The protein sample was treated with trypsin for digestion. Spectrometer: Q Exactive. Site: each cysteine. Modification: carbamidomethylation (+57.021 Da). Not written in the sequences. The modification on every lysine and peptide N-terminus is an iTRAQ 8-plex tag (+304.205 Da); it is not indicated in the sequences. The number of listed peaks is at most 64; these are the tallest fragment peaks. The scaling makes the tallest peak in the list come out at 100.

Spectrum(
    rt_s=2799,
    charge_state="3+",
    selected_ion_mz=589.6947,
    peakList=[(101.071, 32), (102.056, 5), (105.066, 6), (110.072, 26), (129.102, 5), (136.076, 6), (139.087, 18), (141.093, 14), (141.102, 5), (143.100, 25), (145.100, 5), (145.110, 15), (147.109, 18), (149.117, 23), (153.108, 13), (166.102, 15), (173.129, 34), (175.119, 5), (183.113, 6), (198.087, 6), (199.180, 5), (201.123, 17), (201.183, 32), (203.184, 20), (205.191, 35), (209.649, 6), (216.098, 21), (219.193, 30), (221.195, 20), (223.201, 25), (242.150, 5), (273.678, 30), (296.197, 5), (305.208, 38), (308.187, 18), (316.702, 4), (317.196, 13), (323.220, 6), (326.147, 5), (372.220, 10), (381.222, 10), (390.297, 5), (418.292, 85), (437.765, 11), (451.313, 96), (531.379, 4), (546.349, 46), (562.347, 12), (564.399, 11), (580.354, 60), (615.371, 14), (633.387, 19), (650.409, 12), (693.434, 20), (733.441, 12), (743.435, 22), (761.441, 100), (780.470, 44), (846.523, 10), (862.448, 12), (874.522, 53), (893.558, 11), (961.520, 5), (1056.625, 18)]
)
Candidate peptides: {"LQSQLLSLEK": 0.65, "LQSQLLSIEK": 0.25}
Observed mass: 1766.062 Da
Peak identities (first sequence):
  761.441 b4
  451.313 y1
  418.292 b1
  580.354 y2
  874.522 b5
  546.349 b2
  780.470 y4
  305.208 intact tag
  101.071 imm Q
  743.435 b4-H2O
  216.098 int. QS
  693.434 y3
  633.387 b3
  1056.625 b7-H2O
  201.123 int. LS
  615.371 b3-H2O
  562.347 y2-H2O
  733.441 a4
  893.558 y5
  846.523 a5
  198.087 int. QS-H2O
  183.113 int. LS-H2O
  102.056 imm E
  390.297 a1
  242.150 int. QL